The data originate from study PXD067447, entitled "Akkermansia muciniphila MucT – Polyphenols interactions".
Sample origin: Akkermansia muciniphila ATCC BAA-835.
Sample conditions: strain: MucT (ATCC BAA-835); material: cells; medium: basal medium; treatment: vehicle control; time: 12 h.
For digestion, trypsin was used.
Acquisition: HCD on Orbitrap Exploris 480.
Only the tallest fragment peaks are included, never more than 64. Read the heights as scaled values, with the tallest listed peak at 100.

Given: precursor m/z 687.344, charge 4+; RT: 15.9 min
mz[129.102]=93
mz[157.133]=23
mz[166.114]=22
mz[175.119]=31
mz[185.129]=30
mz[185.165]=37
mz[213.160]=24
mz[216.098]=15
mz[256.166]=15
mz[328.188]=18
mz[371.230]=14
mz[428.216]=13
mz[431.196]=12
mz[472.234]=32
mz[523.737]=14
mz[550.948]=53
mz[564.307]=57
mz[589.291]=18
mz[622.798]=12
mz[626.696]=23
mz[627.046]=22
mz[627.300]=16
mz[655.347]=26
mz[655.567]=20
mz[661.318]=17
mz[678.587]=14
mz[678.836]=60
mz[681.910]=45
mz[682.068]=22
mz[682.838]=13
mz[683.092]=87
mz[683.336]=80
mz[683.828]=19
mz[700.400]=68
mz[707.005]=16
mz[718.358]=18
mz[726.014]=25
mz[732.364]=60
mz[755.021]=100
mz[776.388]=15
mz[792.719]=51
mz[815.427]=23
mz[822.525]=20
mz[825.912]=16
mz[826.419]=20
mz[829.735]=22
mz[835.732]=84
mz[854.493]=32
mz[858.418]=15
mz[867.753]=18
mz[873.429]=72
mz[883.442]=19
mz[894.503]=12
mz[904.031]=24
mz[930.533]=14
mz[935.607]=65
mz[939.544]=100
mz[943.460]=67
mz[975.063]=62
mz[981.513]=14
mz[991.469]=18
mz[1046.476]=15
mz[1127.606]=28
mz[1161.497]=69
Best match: KLEISGHTDDVGSERYNQGLSERR - firm, 99%
Modified residues: none; Monoisotopic mass: 2745.3430 Da; Matched intensity: 34%; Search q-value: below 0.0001; Neutral mass: 2745.347 Da; Order not shown by the fragments: T8-D9, G12-E22
Peak annotations: 166.114 [y2(2+)], 175.119 [y1], 371.230 [b3], 550.948 [y14(3+)], 589.291 [y15(3+)], 627.046 [y22(4+)], 627.300 [y22(4+)+i], 661.318 [y17(3+)], 682.838 [parent-H2O(4+)], 683.092 [parent-NH3(4+)], 707.005 [y18(3+)], 726.014 [y19(3+)], 755.021 [y20(3+)], 776.388 [y13(2+)], 792.719 [y21(3+)], 825.912 [y14(2+)], 826.419 [y14(2+)+i], 835.732 [y22(3+)], 873.429 [y23(3+)], 883.442 [y15(2+)], 981.513 [b9], 991.469 [y17(2+)]
Looks chimeric with: VIDCPNPSSGQTR [z=2] - 213.160 [b2], 328.188 [b3], 431.196 [b4], 732.364 [y7], 943.460 [y9], 1046.476 [y10], 1161.497 [y11]